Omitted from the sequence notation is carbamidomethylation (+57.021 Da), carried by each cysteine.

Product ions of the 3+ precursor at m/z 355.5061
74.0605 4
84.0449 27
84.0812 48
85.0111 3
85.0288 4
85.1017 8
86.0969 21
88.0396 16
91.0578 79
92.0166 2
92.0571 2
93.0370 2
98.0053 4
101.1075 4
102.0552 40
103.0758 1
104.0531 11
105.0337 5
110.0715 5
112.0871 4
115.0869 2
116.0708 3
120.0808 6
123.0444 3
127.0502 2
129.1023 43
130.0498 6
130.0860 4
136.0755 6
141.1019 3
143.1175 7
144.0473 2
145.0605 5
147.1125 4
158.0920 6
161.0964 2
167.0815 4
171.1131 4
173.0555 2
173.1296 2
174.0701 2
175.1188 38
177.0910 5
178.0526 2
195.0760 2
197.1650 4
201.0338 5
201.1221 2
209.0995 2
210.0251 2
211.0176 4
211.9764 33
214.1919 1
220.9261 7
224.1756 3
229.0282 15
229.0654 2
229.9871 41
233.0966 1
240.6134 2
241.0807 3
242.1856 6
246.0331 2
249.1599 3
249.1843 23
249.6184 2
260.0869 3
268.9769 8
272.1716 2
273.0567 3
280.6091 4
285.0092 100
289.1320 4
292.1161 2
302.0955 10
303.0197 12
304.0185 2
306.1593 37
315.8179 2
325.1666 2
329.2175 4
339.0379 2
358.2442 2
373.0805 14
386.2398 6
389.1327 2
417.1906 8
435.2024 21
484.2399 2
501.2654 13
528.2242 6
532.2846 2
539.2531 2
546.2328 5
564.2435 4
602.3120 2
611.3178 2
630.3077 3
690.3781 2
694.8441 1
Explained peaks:
- y1, 175.12
- y2, 306.16
- y3, 435.20
- y4, 564.24
- b2, 242.19
- b3, 329.22
- b4, 386.24
- b5, 501.27
- b6, 630.31
- y1-NH3, 158.09
- y2-NH3, 289.13
- y3-H2O, 417.19
- y3-H2O++, 209.10
- y4-H2O, 546.23
- b2-H2O, 224.18
- b5-NH3, 484.24
- a1, 101.11
- a2, 214.19
- a4, 358.24
- a6, 602.31
- internal SGD, 260.09
- internal GDE, 302.10
- internal SGDE, 389.13
- immonium E-H2O, 84.04
- immonium K-NH3, 84.08
- immonium L/I, 86.10
- immonium D, 88.04
- immonium E, 102.06
- immonium M, 104.05
- immonium R-NH3, 112.09
Leading candidate: KLSGDEEMR
Reliability: very high
PTMs: none; Mass error: -0.3 ppm; Explained intensity: 39%; Cleavages seen: 7 of 8; Protein: RNA helicase (LOC104237112, A0A1U7XSN0); Location: 165-173; Observed mass: 1063.496 Da; Stretches of unproven order: K1-L2

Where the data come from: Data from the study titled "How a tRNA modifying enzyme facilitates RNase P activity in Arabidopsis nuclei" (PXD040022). Taxonomy: Nicotiana benthamiana. Experimental condition: material: leaves; extract: immunoprecipitation. Proteins were cut into peptides with trypsin. Measurements were performed with Q Exactive as the instrument.